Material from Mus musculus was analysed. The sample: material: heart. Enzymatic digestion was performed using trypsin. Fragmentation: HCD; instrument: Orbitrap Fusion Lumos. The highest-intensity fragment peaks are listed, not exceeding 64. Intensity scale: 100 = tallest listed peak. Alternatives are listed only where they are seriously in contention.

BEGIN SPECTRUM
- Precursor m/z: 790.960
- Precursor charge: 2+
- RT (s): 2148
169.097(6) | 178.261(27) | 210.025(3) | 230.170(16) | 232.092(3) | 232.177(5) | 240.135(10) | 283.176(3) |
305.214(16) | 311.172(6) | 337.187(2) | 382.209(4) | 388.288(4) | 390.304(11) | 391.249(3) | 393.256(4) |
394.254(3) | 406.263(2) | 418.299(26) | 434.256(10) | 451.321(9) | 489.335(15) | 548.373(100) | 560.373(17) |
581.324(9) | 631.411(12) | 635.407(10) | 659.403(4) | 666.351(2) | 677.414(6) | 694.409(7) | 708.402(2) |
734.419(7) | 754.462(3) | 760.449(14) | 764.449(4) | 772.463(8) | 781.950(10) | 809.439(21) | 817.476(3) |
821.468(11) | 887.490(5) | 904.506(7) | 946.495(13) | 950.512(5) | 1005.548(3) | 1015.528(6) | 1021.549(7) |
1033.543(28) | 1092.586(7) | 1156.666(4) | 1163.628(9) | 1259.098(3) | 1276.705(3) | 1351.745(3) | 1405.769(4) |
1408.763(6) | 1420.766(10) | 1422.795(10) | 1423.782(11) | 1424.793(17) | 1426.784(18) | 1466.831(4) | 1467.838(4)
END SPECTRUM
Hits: {"(+304.21)-LAAAEGSEPK(+304.21)": "secure"}
Mods: a TMTpro tag on the N-terminus and a TMTpro tag on K10; Calculated mass: 1579.9067 Da; Share of listed intensity explained: 52%; Bond coverage: 9 of 9; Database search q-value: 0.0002; Order taken from the database: none
Matched peaks: y1 at 451.321, y2 at 548.373, y3 at 677.414, y4 at 764.449, y5 at 821.468, y6 at 950.512, y7 at 1021.549, y8 at 1092.586, y9 at 1163.628, b1 at 418.299, b2 at 489.335, b3 at 560.373, b4 at 631.411, b5 at 760.449, b6 at 817.476, b7 at 904.506, b8 at 1033.543, y3-H2O at 659.403, a1 at 390.304, a8 at 1005.548, parent-H2O^2 at 781.950, cleaved tag at 305.214
Likely also present: (+304.21)-EFIDHSPK(+304.21) (2+), giving b2 at 581.324, y3 at 635.407, b3 at 694.409, y4 at 772.463, b4 at 809.439, y5 at 887.490, b5 at 946.495